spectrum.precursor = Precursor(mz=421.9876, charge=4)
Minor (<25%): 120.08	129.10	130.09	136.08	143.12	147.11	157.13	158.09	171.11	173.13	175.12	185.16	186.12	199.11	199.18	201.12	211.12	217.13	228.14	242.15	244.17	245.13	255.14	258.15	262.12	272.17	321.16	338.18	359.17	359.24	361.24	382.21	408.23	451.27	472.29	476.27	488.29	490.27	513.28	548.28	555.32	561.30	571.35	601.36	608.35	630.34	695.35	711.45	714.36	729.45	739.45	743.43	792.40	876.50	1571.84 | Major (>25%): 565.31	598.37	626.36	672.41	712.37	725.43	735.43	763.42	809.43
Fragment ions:
175.12	y1 +R
338.18	y2 +Y
451.27	y3 +I
565.31	y4 +N
712.37	y5 +F
809.43	y6 +P
1571.84	y13
626.36	b6
739.45	b7 +L
876.50	b8 +H
158.09	y1-NH3
321.16	y2-NH3
548.28	y4-NH3
695.35	y5-NH3
792.40	y6-NH3
608.35	b6-H2O
157.13	a2
598.37	a6
711.45	a7
171.11	int. PT-CO
173.13	int. SL-CO
199.11	int. PT
201.12	int. SL
217.13	int. PF-CO
228.14	int. AR
245.13	int. PF
262.12	int. FN
359.17	int. PFN
120.08	imm. F
136.08	imm. Y
Rank 1: LARPTSLHPFNIYR
Confidence: very strong
Elemental formula: C78H121N23O19
Calculated mass: 1683.9209 Da
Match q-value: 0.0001

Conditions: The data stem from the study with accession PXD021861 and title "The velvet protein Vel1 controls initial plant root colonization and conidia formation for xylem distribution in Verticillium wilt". Taxonomy: Verticillium dahliae JR2. Experimental condition: strain: JR2; material: mycelium; medium: potato dextrose medium; time: 72 h growth; extract: GFP-Trap affinity pull-down. Digestion of the proteins employed trypsin. Note that the instrument was Q Exactive HF. Fragment peaks have been charge-reduced to 1+ wherever their charge could be determined.